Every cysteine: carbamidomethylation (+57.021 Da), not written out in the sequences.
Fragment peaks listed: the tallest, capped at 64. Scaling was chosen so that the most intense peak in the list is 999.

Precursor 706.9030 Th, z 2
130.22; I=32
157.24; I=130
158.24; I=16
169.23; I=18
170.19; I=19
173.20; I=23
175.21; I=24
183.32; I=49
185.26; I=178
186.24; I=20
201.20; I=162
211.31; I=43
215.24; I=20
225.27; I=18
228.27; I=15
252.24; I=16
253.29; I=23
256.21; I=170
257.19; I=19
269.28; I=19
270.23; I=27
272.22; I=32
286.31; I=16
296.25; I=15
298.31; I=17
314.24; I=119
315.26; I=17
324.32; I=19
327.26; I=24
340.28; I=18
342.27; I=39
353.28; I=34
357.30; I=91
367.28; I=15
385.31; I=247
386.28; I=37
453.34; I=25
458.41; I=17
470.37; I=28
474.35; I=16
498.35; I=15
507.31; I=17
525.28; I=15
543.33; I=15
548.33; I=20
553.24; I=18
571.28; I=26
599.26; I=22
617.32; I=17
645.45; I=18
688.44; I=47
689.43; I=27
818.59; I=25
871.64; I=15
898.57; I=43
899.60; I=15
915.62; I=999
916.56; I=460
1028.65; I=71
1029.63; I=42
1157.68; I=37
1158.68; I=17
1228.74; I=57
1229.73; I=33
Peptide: AIAEIPLPTQFGR (99%)
Matched intensity: 72%
Backbone bonds with an ion: 8 of 12
Protein match: REH2 DRSM domain-containing protein (Tb03.26J7.370, Q580M1)
Residues: 976-988
Measured neutral mass: 1411.791 Da
Interpreted peaks:
130.22; I=32 <unassigned>
157.24; I=130 <a_2>
158.24; I=16 <unassigned>
169.23; I=18 <unassigned>
170.19; I=19 <unassigned>
173.20; I=23 <unassigned>
175.21; I=24 <y_1>
183.32; I=49 <unassigned>
185.26; I=178 <b_2>
186.24; I=20 <unassigned>
201.20; I=162 <unassigned>
211.31; I=43 <unassigned>
215.24; I=20 <y_2-NH3>
225.27; I=18 <unassigned>
228.27; I=15 <unassigned>
252.24; I=16 <unassigned>
253.29; I=23 <unassigned>
256.21; I=170 <b_3>
257.19; I=19 <unassigned>
269.28; I=19 <unassigned>
270.23; I=27 <unassigned>
272.22; I=32 <unassigned>
286.31; I=16 <unassigned>
296.25; I=15 <unassigned>
298.31; I=17 <unassigned>
314.24; I=119 <unassigned>
315.26; I=17 <unassigned>
324.32; I=19 <unassigned>
327.26; I=24 <unassigned>
340.28; I=18 <unassigned>
342.27; I=39 <unassigned>
353.28; I=34 <y_6(2+)>
357.30; I=91 <a_4>
367.28; I=15 <unassigned>
385.31; I=247 <b_4>
386.28; I=37 <b_4 iso1>
453.34; I=25 <unassigned>
458.41; I=17 <unassigned>
470.37; I=28 <a_5>
474.35; I=16 <unassigned>
498.35; I=15 <unassigned>
507.31; I=17 <y_4>
525.28; I=15 <unassigned>
543.33; I=15 <unassigned>
548.33; I=20 <unassigned>
553.24; I=18 <unassigned>
571.28; I=26 <unassigned>
599.26; I=22 <unassigned>
617.32; I=17 <unassigned>
645.45; I=18 <unassigned>
688.44; I=47 <y_6-NH3>
689.43; I=27 <y_6-NH3 iso1>
818.59; I=25 <y_7>
871.64; I=15 <unassigned>
898.57; I=43 <y_8-NH3>
899.60; I=15 <y_8-NH3 iso1>
915.62; I=999 <y_8>
916.56; I=460 <y_8 iso1>
1028.65; I=71 <y_9>
1029.63; I=42 <y_9 iso1>
1157.68; I=37 <y_10>
1158.68; I=17 <y_10 iso1>
1228.74; I=57 <y_11>
1229.73; I=33 <y_11 iso1>

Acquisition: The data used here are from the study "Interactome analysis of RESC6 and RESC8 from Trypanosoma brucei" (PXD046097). This sample is of Trypanosoma brucei origin. Biotin labelling (100 µM, 20 min), mitochondrial isolation, streptavidin bead pulldown, SDS-aided on-bead precipitation and trypsin digestion; nano-LC on a 65 cm CSH C18 column, Orbitrap Fusion Lumos, DDA with HCD and ion trap MS2. The proteins had been digested by trypsin. Mass spectrometer: Orbitrap Fusion Lumos. Fragmentation method: HCD. Low-resolution MS/MS; allow 0.5 m/z on fragment masses.